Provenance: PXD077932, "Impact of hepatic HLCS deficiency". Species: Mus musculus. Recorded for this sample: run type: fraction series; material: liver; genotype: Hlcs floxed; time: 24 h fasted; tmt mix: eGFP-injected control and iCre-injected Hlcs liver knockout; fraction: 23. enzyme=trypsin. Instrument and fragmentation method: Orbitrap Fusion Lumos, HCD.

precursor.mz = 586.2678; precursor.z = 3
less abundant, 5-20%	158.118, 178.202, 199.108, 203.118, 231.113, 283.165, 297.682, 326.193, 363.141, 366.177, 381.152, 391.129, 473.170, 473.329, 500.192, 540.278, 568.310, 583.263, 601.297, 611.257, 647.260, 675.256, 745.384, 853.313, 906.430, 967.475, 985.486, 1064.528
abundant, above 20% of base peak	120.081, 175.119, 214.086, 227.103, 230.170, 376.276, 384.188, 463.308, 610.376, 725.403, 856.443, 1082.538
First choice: FM[Oxidation]DQHPEMDFSK[TMT6plex]
Confidence: 0.95
Also possible: nothing close
Mods: oxidation on M2 and a TMT 6/10/11-plex tag on K12
Chemical formula: C74[13C]4H114N17[15N]O24S2
Theoretical neutral mass: 1755.7799 Da
Mass error: +0.9 ppm
Matched intensity: 65%
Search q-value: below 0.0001
Precursor neutral mass: 1755.782 Da
Stretches of unproven order: F1-H5
Peak identities: imm F at 120.08, int PE-CO at 199.11, int PE at 227.10, tag ion at 230.17, b(2)-CH4SO+ at 231.11, y(1)+ at 376.28, int DQH at 381.15, int M[Oxidation]DQ at 391.13, y(2)+ at 463.31, int PEMD at 473.17, y(8)-H2O++ at 601.30, y(3)+ at 610.38, b(5)-CH4SO+ at 611.26, a(5)+ at 647.26, b(5)+ at 675.26, y(4)+ at 725.40, y(5)+ at 856.44, y(6)-H2O+ at 967.48, y(6)+ at 985.49, y(7)-H2O+ at 1064.53, y(7)+ at 1082.54